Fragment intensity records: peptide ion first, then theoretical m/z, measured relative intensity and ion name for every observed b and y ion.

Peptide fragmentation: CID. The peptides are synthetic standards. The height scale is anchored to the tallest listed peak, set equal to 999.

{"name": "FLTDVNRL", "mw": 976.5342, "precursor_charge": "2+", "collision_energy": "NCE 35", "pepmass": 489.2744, "mz": [251.16,261.16,288.20,359.20,362.21,402.25,415.74,423.73,477.23,501.31,576.30,616.34,717.39,830.47,846.45], "int": [20,370,20,60,100,120,50,140,140,120,60,140,999,10,20], "assignment": ["y4(2+)","b2","y2","y6(2+)","b3","y3","y7(2+)","b7(2+)","b4","y4","b5","y5","y6","y7","b7"]}

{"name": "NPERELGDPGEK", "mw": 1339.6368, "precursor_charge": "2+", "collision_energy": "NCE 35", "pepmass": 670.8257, "mz": [333.18,430.23,613.80,626.29,739.37,911.42,1194.54], "int": [20,789,10,10,10,999,20], "assignment": ["y3","y4","y11(2+)","b5","b6","b8","b11"]}

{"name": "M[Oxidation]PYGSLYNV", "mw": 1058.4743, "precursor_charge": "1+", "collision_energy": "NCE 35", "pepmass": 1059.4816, "mz": [395.19,408.16,465.18,508.28,552.21,595.31,652.33,665.30,815.39,828.36,912.45,942.40], "int": [105,184,145,39,184,39,355,592,828,999,171,894], "assignment": ["y3","b3","b4","y4","b5","y5","y6","b6","y7","b7","y8","b8"]}

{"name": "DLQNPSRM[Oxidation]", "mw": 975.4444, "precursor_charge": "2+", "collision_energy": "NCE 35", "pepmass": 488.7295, "mz": [166.05,229.12,253.62,322.15,357.18,374.67,406.21,409.19,431.22,471.22,506.24,568.27,620.28,655.30,748.34,811.41], "int": [120,160,50,50,180,529,50,180,50,989,899,50,999,60,100,310], "assignment": ["y1","b2","y4(2+)","y2","b3","y6(2+)","b7(2+)","y3","y7(2+)","b4","y4","b5","y5","b6","y6","b7"]}

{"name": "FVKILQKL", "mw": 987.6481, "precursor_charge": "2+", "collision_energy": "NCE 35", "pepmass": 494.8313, "mz": [244.67,247.14,251.17,260.20,365.24,371.76,375.24,388.26,421.30,429.28,488.32,501.34,601.41,614.42,729.47,742.52,841.59,857.56], "int": [50,220,60,230,20,579,80,100,180,999,200,120,210,390,460,719,30,90], "assignment": ["b4(2+)","b2","y4(2+)","y2","b6(2+)","y6(2+)","b3","y3","y7(2+)","b7(2+)","b4","y4","b5","y5","b6","y6","y7","b7"]}

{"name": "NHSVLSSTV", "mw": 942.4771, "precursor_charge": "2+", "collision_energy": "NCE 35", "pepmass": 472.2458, "mz": [219.13,252.11,306.17,393.20,413.71,415.22,438.21,506.28,551.29,638.33,725.36,826.41], "int": [261,22,239,326,999,22,130,130,630,456,282,543], "assignment": ["y2","b2","y3","y4","b8(2+)","y8(2+)","b4","y5","b5","b6","b7","b8"]}

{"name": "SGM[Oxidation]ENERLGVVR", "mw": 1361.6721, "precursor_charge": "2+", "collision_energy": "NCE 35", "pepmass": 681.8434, "mz": [274.19,292.10,350.23,373.26,410.67,414.76,421.14,430.28,467.21,471.78,495.72,535.18,536.30,543.36,545.25,594.79,609.82,638.33,664.22,699.46,820.33,828.51,933.41,942.55,990.43,1089.50,1188.57], "int": [127,16,349,127,16,63,48,333,16,999,79,79,254,428,48,48,95,111,714,444,143,32,95,16,63,238,571], "assignment": ["y2","b3","y6(2+)","y3","b7(2+)","y7(2+)","b4","y4","b8(2+)","y8(2+)","b9(2+)","b5","y9(2+)","y5","b10(2+)","b11(2+)","y10(2+)","y11(2+)","b6","y6","b7","y7","b8","y8","b9","b10","b11"]}

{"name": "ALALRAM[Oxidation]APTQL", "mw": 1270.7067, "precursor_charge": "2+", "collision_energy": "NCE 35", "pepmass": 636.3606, "mz": [185.13,256.17,260.16,361.21,369.25,372.22,407.73,456.26,458.26,506.78,508.78,525.35,529.30,544.30,570.81,596.39,600.84,676.33,743.42,747.37,814.46,903.47,911.51,1012.56,1016.56,1087.59], "int": [20,50,60,20,30,20,20,50,699,120,30,180,380,180,749,130,240,60,470,170,999,110,40,160,50,50], "assignment": ["b2","b3","y2","y3","b4","b7(2+)","b8(2+)","b9(2+)","y4","b10(2+)","y9(2+)","b5","y5","y10(2+)","b11(2+)","b6","y11(2+)","y6","b7","y7","b8","y8","b9","b10","y9","y10"]}